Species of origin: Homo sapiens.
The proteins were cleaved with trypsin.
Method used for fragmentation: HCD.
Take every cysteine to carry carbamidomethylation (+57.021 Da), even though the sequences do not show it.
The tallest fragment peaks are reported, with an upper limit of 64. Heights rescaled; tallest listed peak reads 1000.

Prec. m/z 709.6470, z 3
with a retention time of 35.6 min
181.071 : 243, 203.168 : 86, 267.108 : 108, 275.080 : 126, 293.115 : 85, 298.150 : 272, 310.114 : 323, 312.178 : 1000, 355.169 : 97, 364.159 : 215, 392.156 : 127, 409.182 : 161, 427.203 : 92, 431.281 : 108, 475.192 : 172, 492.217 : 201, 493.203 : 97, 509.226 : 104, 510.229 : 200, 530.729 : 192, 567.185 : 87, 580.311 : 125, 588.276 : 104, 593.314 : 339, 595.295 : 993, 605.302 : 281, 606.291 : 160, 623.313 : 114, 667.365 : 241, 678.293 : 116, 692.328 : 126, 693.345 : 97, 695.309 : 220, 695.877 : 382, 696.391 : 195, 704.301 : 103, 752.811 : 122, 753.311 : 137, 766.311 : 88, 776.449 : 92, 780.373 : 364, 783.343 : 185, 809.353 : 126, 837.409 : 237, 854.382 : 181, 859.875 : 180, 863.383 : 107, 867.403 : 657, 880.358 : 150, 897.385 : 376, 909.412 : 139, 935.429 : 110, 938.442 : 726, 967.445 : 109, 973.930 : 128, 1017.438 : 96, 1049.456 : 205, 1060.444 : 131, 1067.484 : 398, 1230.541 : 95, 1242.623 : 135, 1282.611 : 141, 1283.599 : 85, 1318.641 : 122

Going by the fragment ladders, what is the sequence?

The precursor ion (m/z 709.6470, charge 3+) has a neutral mass of 2125.919 Da.

The y-ion series, read from the C-terminus, with a start of 19.018 (water plus a proton):
y2 312.178: +293.160 = a gap (could be H + R, in either order)
y3 427.203: +115.025 = D
y5 595.295: +168.092 = a gap (could be A + P, in either order)
y7 780.373: +185.078 = a gap (could be A + N, or G + Q, in either order)
y8 867.403: +87.030 = S
y9 938.442: +71.039 = A
y10 1067.484: +129.042 = E
y11 1230.541: +163.057 = Y
Last y -> MH+ (whole peptide): 896.39 = an unassigned stretch

b ions in order from the N-terminus, measured from a proton (1.007):
b1 181.071: +180.064 = H with the terminal +43.01
b2 310.114: +129.043 = E
b3 409.182: +99.068 = V
b4 510.229: +101.047 = T
b5 623.313: +113.084 = L/I
b6 783.343: +160.030 = C(+57.02)
b7 897.385: +114.042 = N
b8 1060.444: +163.059 = Y

Together the steps give [Carbamyl]-HEVTLCNYEAS[gap 185.078][gap 168.092]D[gap 293.160], with each open stretch written as its mass. Mass does not tell L from I, so L stands for either.

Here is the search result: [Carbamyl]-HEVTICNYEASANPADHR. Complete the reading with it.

Gap 185.078 -> AN (185.080)
Gap 168.092 -> PA (168.090)
Gap 293.160 -> HR (293.160)
The peptide's calculated mass is 2125.924 Da.

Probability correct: 0.99
Interpreted peaks: {"y2+": 312.18, "y5+": 595.30, "y9+": 938.44, "y8+": 867.40, "y10+": 1067.48, "b7+": 897.39, "y7+": 780.37, "b2+": 310.11, "b5-H2O+": 605.30, "y5++": 298.15, "b1+": 181.07, "b4-H2O+": 492.22, "b4+": 510.23, "b8++": 530.73, "b6+": 783.34, "y15++": 859.88, "b3+": 409.18, "b7-NH3+": 880.36, "y16++": 909.41, "y13++ M+1": 753.31, "b8+": 1060.44, "y17++": 973.93, "internal CN": 275.08, "y14++": 809.35, "y13++": 752.81, "b5+": 623.31, "y6++": 355.17, "y11+": 1230.54, "y3+": 427.20, "internal CNYE": 567.19}